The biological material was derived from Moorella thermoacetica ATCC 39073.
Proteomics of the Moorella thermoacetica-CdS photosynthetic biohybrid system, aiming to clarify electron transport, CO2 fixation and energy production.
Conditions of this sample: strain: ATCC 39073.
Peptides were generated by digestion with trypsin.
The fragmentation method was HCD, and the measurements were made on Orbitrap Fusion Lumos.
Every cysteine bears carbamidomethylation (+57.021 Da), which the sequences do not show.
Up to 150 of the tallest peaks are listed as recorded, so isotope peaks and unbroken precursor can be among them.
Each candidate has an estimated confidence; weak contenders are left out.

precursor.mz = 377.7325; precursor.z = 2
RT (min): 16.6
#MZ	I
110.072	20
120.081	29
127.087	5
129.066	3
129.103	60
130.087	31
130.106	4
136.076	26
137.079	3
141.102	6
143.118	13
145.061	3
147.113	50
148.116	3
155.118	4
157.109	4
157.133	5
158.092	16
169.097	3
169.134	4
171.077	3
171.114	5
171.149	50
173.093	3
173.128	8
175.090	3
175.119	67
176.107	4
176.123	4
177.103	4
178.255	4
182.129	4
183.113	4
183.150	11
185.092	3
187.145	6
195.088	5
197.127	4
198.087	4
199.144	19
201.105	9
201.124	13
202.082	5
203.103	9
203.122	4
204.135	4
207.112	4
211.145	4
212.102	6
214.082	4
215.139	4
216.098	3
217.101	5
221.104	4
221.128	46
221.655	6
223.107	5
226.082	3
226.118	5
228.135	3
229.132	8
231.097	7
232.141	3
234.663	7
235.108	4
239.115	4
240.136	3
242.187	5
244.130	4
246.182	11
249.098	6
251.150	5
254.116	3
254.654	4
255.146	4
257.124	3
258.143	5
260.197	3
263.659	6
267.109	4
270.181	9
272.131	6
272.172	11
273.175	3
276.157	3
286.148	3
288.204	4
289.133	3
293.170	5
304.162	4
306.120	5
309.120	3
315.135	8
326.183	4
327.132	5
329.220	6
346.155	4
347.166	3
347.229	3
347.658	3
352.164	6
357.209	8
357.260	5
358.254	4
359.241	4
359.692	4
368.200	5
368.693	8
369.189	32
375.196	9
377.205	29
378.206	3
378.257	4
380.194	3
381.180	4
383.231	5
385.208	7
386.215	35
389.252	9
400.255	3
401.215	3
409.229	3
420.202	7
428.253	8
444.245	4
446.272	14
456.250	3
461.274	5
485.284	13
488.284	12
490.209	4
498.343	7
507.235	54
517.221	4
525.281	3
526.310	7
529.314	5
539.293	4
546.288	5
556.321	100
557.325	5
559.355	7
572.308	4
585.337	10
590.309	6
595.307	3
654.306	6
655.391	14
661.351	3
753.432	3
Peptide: VVAVPNR [secure, 98%]
Elemental formula: C33H59N11O9
Mass error: +1.0 ppm
Matched intensity: 28%
Cleavages seen: 5 of 6
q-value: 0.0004
Measured neutral mass: 753.450 Da
Order not fixed by the main ion series: P5-N6
Fragment annotation: [(175.119, "y1"), (386.215, "y3"), (485.284, "y4"), (556.321, "y5"), (655.391, "y6"), (199.144, "b2"), (270.181, "b3"), (157.109, "y1-18"), (158.092, "y1-17"), (369.189, "y3-17"), (539.293, "y5-17"), (171.149, "a2"), (242.187, "a3"), (176.123, "y1 13C"), (557.325, "y5 13C")]